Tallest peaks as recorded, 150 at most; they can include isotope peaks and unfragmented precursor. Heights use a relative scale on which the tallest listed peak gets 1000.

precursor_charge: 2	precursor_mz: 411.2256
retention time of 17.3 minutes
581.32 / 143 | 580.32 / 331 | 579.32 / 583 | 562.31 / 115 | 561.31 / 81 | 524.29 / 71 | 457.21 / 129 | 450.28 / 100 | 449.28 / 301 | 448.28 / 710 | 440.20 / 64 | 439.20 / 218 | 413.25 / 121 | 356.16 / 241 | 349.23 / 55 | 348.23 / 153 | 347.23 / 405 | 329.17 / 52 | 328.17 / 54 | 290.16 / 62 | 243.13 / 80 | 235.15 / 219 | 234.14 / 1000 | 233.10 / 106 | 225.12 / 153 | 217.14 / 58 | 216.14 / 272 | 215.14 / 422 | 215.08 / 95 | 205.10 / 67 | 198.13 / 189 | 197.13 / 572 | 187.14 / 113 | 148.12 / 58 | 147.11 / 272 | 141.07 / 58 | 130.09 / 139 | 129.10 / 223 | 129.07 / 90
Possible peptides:
* ELMTISK - 99%
Elemental formula: C35H64N8O12S; Calculated mass: 820.4364 Da; Error: +0.3 ppm; Explained intensity: 79%; Cleavages seen: 5 of 6; Source protein: Dihydrolipoyllysine-residue acetyltransferase component of pyruvate dehydrogenase complex (aceF, P06959); Neutral mass: 820.437 Da; Residues whose order the peaks leave open: E1-L2
Labelled peaks:
129.10	y(1)-H2O
130.09	y(1)-NH3
147.11	y(1)
148.12	y(1) isotope
205.10	MT-CO internal
215.08	MT-H2O internal
215.14	a(2)
216.14	y(2)-H2O
217.14	y(2)-H2O isotope
225.12	b(2)-H2O
233.10	MT internal
234.14	y(2)
235.15	y(2) isotope
243.13	b(2)
290.16	y(5)++
347.23	y(3)
348.23	y(3) isotope
349.23	y(3) 2nd isotope
356.16	b(3)-H2O
448.28	y(4)
449.28	y(4) isotope
450.28	y(4) 2nd isotope
457.21	b(4)-H2O
561.31	y(5)-H2O
579.32	y(5)
580.32	y(5) isotope
581.32	y(5) 2nd isotope

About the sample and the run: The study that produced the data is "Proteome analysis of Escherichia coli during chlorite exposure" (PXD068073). The material is from Escherichia coli. Digestion of the proteins employed trypsin. Note that the instrument was Orbitrap Astral.